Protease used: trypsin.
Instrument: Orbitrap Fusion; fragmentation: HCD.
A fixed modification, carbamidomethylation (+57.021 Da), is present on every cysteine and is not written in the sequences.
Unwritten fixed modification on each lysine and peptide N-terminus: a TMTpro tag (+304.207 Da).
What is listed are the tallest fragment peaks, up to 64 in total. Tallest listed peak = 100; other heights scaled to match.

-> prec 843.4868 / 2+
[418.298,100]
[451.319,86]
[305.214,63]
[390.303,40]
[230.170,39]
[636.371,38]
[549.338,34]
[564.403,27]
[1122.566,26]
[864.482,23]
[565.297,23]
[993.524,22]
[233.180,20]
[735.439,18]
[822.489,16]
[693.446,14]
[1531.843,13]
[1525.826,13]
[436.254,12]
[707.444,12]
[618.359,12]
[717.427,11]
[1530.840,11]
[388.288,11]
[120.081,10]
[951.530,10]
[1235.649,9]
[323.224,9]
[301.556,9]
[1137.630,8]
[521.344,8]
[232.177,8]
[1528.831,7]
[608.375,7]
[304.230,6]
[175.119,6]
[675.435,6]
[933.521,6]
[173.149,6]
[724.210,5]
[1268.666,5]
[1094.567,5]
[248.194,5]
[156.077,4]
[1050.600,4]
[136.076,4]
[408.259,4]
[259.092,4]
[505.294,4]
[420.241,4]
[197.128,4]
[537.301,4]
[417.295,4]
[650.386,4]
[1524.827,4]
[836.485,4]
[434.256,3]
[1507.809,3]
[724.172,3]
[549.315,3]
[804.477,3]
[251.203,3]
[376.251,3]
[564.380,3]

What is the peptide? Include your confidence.
  LMSVEEELK - secure, 99%

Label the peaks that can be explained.
259.09 EE internal | 305.21 whole tag | 390.30 a1+ | 418.30 b1+ | 451.32 y1+ | 521.34 a2+ | 549.34 b2+ | 564.40 y2+ | 608.38 a3+ | 618.36 b3-H2O+ | 636.37 b3+ | 675.44 y3-H2O+ | 693.45 y3+ | 707.44 a4+ | 717.43 b4-H2O+ | 735.44 b4+ | 804.48 y4-H2O+ | 822.49 y4+ | 836.49 a5+ | 864.48 b5+ | 933.52 y5-H2O+ | 951.53 y5+ | 993.52 b6+ | 1050.60 y6+ | 1094.57 a7+ | 1122.57 b7+ | 1137.63 y7+ | 1235.65 b8+ | 1268.67 y8+

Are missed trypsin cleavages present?
Missed cleavages: none.

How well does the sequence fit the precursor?
The error is +1.4 ppm, given a calculated m/z of 843.4856.